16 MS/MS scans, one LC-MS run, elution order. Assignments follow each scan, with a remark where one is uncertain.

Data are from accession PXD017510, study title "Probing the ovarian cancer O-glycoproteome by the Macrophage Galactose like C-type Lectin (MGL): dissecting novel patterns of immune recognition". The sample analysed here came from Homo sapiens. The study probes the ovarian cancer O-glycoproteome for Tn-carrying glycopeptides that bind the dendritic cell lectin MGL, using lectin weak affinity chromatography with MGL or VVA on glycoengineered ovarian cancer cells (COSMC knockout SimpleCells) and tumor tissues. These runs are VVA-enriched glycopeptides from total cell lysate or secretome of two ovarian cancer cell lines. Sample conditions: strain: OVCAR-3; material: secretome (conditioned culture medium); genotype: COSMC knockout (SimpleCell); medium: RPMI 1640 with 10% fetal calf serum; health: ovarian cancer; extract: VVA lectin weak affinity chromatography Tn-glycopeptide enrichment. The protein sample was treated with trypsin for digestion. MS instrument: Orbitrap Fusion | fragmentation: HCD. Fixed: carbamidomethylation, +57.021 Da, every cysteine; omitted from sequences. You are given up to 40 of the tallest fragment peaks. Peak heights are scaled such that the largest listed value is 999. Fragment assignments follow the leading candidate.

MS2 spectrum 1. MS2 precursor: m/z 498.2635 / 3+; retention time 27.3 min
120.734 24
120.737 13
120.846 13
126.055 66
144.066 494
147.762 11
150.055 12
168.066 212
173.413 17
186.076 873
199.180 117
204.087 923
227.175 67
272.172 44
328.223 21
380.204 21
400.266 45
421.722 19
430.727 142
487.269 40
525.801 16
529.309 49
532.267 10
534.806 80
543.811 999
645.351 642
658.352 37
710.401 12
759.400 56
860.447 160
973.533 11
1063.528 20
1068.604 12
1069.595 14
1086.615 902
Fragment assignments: none
Proposed sequence: unidentified

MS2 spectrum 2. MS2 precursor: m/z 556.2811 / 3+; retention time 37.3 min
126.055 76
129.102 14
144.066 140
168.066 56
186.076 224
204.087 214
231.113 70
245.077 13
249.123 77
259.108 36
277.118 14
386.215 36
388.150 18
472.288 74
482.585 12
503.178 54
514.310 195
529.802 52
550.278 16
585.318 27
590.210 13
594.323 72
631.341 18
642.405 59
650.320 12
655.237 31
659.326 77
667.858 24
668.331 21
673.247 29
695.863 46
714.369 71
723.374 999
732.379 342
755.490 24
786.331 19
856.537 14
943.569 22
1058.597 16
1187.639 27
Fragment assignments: none
Proposed sequence: no confident match

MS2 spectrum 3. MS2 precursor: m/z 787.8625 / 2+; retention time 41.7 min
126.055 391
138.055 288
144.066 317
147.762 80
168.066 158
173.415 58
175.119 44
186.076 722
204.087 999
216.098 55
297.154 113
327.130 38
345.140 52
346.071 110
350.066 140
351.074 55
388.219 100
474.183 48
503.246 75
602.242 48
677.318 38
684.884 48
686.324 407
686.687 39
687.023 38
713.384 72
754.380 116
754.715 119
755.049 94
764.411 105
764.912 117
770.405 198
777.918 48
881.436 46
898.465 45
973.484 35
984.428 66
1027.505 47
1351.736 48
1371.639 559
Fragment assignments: none
Proposed sequence: not identified

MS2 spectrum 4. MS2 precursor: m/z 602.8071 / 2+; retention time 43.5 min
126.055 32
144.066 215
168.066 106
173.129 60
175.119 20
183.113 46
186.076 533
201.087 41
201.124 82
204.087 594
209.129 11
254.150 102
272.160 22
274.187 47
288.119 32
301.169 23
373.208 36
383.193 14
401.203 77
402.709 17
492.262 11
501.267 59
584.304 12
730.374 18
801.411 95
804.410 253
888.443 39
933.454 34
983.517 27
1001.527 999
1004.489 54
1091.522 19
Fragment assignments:
y1 +R	175.119
y2 +V	274.187
y5 +PT[HexNAc]E	804.410
y5^2	402.709
y6 +E	933.454
y7 +A	1004.489
y8 +S	1091.522
b2 +LS	201.124
b3 +A	272.160
b4 +E	401.203
b2-H2O	183.113
b3-H2O	254.150
b4-H2O	383.193
a2	173.129
a4	373.208
int(SAE)	288.119
Proposed sequence: LSAEPT[HexNAc]EVR
ID confidence: very likely, 85%
Also possible: another sequence or form, long shot, 15%
Monoisotopic mass: 1203.5983 Da
Bond coverage: 6 of 8
Species: Homo sapiens

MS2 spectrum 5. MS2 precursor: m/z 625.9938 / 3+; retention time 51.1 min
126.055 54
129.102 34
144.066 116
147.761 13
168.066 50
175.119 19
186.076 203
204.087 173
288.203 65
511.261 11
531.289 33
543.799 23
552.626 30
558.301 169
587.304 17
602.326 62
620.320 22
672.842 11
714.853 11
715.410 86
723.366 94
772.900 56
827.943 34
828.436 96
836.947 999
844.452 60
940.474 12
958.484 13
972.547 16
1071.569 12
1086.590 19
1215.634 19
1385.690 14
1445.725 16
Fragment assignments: none
Proposed sequence: unidentified

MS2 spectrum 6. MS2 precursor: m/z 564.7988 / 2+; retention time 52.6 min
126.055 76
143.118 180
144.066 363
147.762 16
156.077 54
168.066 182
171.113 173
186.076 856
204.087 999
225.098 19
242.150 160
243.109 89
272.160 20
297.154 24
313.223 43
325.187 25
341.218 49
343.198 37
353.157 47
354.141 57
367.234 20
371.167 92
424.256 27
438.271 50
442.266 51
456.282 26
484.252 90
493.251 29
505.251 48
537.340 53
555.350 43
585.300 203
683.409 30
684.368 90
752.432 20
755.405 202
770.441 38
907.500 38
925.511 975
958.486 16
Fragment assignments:
y1 +H	156.077
y2 +S	243.109
y3 +Q	371.167
y4 +L	484.252
y7 +AVT[HexNAc]	958.486
b2 +AV	171.113
b3 +A	242.150
b4 +V	341.218
y2-H2O	225.098
y3-H2O	353.157
y3-NH3	354.141
a2	143.118
a4	313.223
Proposed sequence: AVAVT[HexNAc]LQSH
ID confidence: toss-up, 55%
Also possible: another sequence or form, toss-up, 45%

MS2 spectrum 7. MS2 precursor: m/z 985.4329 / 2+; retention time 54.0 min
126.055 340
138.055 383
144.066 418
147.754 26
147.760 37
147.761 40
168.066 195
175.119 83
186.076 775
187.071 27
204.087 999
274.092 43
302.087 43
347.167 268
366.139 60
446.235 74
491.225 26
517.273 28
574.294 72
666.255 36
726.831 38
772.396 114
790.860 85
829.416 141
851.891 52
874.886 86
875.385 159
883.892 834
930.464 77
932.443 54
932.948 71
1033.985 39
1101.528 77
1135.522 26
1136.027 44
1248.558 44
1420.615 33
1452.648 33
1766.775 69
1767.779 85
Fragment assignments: none
Proposed sequence: no confident match

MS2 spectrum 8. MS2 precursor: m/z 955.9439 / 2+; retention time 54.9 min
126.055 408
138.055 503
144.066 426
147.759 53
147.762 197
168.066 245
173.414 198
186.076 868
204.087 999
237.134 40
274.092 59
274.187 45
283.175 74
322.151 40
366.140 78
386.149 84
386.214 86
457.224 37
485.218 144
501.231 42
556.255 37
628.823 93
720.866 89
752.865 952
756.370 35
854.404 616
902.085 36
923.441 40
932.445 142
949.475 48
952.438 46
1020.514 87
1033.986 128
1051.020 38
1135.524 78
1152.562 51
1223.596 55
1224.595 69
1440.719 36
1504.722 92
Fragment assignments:
y4	386.214
y7 +FT[HexNAc]D	952.438
b3 +TM[Oxidation]H	386.149
b4 +V	485.218
b5 +A	556.255
b3-CH4SO	322.151
a4	457.224
Proposed sequence: TM[Oxidation]HVAT[HexNAc]VFT[HexNAc]DGGPR
ID confidence: long shot, 35%
Also possible: another sequence or form, likely, 65%

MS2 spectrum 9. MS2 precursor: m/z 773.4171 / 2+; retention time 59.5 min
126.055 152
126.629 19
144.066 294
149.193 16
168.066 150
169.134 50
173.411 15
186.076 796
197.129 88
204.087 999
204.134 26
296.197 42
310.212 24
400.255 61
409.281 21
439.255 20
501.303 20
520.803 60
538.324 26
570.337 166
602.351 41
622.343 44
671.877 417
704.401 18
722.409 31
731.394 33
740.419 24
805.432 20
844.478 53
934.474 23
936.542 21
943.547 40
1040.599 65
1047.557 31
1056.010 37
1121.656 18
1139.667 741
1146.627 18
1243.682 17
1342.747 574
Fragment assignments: none
Proposed sequence: none found

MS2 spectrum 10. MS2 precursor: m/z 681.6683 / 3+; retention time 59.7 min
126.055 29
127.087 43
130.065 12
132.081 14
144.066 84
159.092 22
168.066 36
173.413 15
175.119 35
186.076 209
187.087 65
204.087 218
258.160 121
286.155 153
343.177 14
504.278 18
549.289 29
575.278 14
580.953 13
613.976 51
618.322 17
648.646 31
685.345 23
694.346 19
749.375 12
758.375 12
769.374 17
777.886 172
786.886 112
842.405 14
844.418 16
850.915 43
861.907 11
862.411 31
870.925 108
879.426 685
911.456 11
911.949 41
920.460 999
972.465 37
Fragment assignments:
y1 +R	175.119
y4 +SLE	504.278
y5 +N	618.322
y7 +PE	844.418
y9^2 +PR	549.289
y10^2 +S[HexNAc]	694.346
y11^2 +Q	758.375
y12^2 +G	786.886
y13^2 +Q	850.915
y14^2 +G	879.426
y15^2 +W	972.465
y15^3	648.646
b2 +VW	286.155
b3 +G	343.177
y10-H2O^2	685.345
y11-H2O^2	749.375
y12-H2O^2	777.886
y13-NH3^2	842.405
b14-NH3^2	861.907
a2	258.160
W immonium	159.092
Proposed sequence: VWGQGQS[HexNAc]PRPENSLER
ID confidence: very likely, 90%
Monoisotopic mass: 2041.9817 Da
Bond coverage: 11 of 15
Species: Homo sapiens

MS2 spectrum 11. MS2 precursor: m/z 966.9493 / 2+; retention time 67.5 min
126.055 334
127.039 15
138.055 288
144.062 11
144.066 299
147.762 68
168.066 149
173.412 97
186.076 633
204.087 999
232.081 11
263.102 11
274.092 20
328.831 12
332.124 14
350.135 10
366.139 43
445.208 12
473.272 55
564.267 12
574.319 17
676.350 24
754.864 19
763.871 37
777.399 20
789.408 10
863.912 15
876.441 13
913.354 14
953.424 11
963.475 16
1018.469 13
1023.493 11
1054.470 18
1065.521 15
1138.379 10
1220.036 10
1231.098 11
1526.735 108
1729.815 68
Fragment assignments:
y5	473.272
y6 +T	574.319
y8 +SQ	789.408
y9 +S	876.441
b2 +DF	263.102
b3 +S	350.135
b3-H2O	332.124
b4-H2O	445.208
Proposed sequence: DFSLT[HexNAc]S[HexNAc]SSQTPGATK
ID confidence: long shot, 25%
Also possible: DFSLTS[HexNAc]S[HexNAc]SQTPGATK, long shot, 10%; another sequence or form, likely, 65%

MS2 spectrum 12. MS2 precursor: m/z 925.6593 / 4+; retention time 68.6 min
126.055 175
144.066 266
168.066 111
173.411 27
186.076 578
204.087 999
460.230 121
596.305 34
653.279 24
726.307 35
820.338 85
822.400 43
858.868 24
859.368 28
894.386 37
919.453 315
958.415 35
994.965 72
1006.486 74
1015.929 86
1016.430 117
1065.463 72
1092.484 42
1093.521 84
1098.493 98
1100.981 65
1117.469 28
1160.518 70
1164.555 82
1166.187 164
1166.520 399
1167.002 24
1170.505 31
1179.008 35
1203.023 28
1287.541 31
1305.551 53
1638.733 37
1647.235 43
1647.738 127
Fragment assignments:
y5	596.305
y7 +PE	822.400
y8 +P	919.453
y8^2	460.230
b7	820.338
b12	1305.551
b12^2	653.279
b16^2	858.868
b17^2 +A	894.386
b18^2 +Q	958.415
b19^2 +D	1015.929
b20^2 +V	1065.463
b21^2 +A	1100.981
b12-H2O	1287.541
b16^2 13C	859.368
b19^2 13C	1016.430
Proposed sequence: EFHHGPDPTDTAPGEQAQDVAS[HexNAc]S[HexNAc]PPESSFQK
ID confidence: toss-up, 40%
Also possible: another sequence or form, toss-up, 60%

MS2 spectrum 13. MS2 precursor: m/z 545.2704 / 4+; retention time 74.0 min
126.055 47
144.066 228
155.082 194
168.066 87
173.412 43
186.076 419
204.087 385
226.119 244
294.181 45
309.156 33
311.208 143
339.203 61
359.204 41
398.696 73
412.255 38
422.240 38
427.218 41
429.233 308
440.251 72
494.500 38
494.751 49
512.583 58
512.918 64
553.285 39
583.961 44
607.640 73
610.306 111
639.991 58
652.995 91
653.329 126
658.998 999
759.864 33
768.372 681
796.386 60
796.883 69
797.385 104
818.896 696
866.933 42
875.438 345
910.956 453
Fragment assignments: none
Proposed sequence: unassigned

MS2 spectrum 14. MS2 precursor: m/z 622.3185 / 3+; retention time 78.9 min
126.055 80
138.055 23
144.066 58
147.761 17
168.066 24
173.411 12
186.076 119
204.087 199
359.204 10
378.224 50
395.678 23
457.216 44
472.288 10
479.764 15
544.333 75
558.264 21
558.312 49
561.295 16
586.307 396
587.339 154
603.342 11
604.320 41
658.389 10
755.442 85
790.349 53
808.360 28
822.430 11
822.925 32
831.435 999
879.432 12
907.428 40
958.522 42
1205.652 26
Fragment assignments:
y3 +SPR	359.204
y4 +L	472.288
y7 +PS[HexNAc]V	958.522
y7^2	479.764
b5	457.216
b6 +T	558.264
b8 +YS	808.360
b9 +V	907.428
b8-H2O	790.349
b8-H2O^2	395.678
a9	879.432
Proposed sequence: RGGADTYSVPS[HexNAc]VLSPR
ID confidence: long shot, 25%
Also possible: another sequence or form, likely, 75%

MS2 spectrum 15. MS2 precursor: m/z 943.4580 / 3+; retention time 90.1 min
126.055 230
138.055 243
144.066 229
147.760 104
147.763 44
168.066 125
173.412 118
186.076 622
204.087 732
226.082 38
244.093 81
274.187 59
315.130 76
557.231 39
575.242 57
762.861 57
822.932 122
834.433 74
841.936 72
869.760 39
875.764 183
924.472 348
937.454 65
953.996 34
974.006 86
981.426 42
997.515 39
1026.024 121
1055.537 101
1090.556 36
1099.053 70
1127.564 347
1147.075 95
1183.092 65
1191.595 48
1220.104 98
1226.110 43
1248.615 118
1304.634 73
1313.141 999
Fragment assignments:
y2 +VR	274.187
y8	834.433
y12^2	762.861
y15^2 +PLL	924.472
y16^2 +V	974.006
y17^2 +Y	1055.537
y18^2 +S	1099.053
y19^2 +G	1127.564
y20^2 +Q	1191.595
y21^2 +G	1220.104
y22^2 +G	1248.615
b7	575.242
b11	981.426
b3-H2O	244.093
b4-H2O	315.130
b7-H2O	557.231
parent-H2O^3	937.454
Proposed sequence: SSSAGGQGSYVPLLRDT[HexNAc]DSSVASEVR
ID confidence: long shot, 35%
Also possible: another sequence or form, likely, 65%

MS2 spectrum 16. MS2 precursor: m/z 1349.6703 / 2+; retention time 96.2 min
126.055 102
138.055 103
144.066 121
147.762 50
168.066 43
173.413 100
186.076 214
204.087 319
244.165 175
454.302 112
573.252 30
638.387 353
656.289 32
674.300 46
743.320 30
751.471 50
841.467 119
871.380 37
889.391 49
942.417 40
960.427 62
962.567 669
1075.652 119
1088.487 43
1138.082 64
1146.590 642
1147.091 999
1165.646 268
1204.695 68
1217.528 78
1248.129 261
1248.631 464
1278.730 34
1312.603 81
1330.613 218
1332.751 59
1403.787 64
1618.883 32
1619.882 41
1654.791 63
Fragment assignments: none
Proposed sequence: no reliable match